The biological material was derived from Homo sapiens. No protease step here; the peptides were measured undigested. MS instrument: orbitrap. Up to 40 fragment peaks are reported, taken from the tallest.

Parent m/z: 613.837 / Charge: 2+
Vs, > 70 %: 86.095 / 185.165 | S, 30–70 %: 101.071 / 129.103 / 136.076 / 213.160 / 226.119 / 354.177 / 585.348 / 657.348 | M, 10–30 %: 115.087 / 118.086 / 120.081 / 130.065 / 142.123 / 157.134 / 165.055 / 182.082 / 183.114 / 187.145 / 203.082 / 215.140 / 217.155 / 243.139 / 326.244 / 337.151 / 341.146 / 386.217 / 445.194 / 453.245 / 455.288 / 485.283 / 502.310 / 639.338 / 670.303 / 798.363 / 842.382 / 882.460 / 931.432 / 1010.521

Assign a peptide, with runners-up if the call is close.
1. VILESDPQQVV, probability 0.99

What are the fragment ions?
86.10 is imm. L/I; 101.07 is imm. Q; 118.09 is y1; 185.17 is a2; 213.16 is b2; 217.16 is y2; 326.24 is b3; 341.15 is internal DPQ; 354.18 is internal PQQ; 445.19 is internal LESD; 453.25 is internal PQQV; 455.29 is b4; 639.34 is b6-H2O; 657.35 is b6; 882.46 is b8; 1010.52 is b9

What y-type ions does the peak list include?
y1 and y2.

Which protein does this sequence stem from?
Coatomer subunit zeta-1 (COPZ1, P61923), residues 133 to 143.